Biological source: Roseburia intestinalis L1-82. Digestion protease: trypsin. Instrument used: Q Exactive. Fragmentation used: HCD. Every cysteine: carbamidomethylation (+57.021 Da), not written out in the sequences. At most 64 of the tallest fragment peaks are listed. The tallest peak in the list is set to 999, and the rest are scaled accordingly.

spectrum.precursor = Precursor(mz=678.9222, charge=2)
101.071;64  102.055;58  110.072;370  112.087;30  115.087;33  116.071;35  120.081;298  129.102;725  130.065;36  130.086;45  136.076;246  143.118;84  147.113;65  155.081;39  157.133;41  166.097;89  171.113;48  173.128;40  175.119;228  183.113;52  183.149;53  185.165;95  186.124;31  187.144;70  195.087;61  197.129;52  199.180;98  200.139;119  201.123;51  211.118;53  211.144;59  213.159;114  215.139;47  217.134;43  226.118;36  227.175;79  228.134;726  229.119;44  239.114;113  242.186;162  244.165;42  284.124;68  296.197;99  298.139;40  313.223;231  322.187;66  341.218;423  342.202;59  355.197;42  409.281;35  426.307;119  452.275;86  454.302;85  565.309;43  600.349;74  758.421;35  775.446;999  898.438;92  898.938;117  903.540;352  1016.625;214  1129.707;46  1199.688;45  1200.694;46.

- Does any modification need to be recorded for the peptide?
  Nope.

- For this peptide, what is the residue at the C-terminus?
  R (arginine).

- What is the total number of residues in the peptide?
  It has 13 residues.

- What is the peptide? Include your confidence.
  GGILLKPLATFAR
Estimated confidence: firm
Alternative assignments: -

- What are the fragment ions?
    112.09 immonium R-NH3
  120.08 immonium F
  143.12 internal-GI-CO
  171.11 internal-GI
  175.12 y1
  183.15 internal-PL-CO
  199.18 internal-IL-CO
  200.14 a3
  211.14 internal-PL
  227.18 internal-IL
  228.13 b3
  242.19 internal-LK
  313.22 a4
  341.22 b4
  426.31 a5
  452.28 y8^2+
  454.30 b5
  565.31 y5
  758.42 y7-NH3
  775.45 y7
  903.54 y8
  1016.63 y9
  1129.71 y10

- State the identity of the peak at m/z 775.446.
  The ion at m/z 775.446 is y7, corresponding to the last 7 residues (PLATFAR), charge 1+.

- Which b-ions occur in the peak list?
  b3, b4 and b5.

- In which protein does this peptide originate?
  Butyryl-CoA:acetate CoA-transferase (ROSINTL182_07121, C7GB37), residues 68 to 80; it is shared, with other genes numbering 1.

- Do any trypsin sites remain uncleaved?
  None.